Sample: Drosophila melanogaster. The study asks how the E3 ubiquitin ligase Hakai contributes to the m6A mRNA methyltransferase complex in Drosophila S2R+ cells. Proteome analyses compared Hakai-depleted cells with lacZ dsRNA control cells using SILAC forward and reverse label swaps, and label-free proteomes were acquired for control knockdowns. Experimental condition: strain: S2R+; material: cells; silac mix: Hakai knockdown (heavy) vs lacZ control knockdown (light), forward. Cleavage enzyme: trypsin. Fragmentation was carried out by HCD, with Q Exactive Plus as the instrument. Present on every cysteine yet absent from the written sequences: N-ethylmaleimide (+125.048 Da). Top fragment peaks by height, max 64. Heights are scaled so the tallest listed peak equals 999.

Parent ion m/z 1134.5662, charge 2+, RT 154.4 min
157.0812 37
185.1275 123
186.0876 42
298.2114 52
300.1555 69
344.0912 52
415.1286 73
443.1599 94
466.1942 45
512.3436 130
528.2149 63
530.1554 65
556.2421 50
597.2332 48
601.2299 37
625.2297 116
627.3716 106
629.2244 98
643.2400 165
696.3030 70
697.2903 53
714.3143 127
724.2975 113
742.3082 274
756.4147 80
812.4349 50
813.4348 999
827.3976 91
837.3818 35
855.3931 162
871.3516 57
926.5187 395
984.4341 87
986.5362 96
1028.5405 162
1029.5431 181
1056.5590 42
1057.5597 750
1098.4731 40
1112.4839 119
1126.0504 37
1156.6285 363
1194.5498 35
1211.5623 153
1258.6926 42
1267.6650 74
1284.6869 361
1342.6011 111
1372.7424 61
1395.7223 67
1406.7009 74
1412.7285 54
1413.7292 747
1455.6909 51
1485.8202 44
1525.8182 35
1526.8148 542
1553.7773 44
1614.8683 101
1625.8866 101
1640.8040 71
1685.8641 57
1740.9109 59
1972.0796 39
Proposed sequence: LGECDVIEQVMIGEDTLLR(+10) (0.99)
Mods: a heavy SILAC label on R19 | Matched intensity: 80% | Backbone bonds with an ion: 15 of 18 | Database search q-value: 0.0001 | From protein: T-complex protein 1 subunit beta (CCT2, Q9W392) | Species: Drosophila melanogaster
Marked peaks:
mz,ion
185.1275,y(1)
298.2114,y(2)
300.1555,b(3)
344.0912,internal CD
415.1286,internal GEC
443.1599,internal CDV
512.3436,y(4)
528.2149,b(4)
530.1554,internal GECD
556.2421,internal CDVI
625.2297,b(5)-H2O
627.3716,y(5)
643.2400,b(5)
714.3143,a(6)
724.2975,b(6)-H2O
742.3082,b(6)
756.4147,y(6)
813.4348,y(7)
827.3976,a(7)
837.3818,b(7)-H2O
855.3931,b(7)
926.5187,y(8)
984.4341,b(8)
1057.5597,y(9)
1112.4839,b(9)
1126.0504,precursor-NH3 2+
1156.6285,y(10)
1211.5623,b(10)
1267.6650,y(11)-NH3
1284.6869,y(11)
1342.6011,b(11)
1395.7223,y(12)-H2O
1413.7292,y(12)
1455.6909,b(12)
1526.8148,y(13)
1625.8866,y(14)
1740.9109,y(15)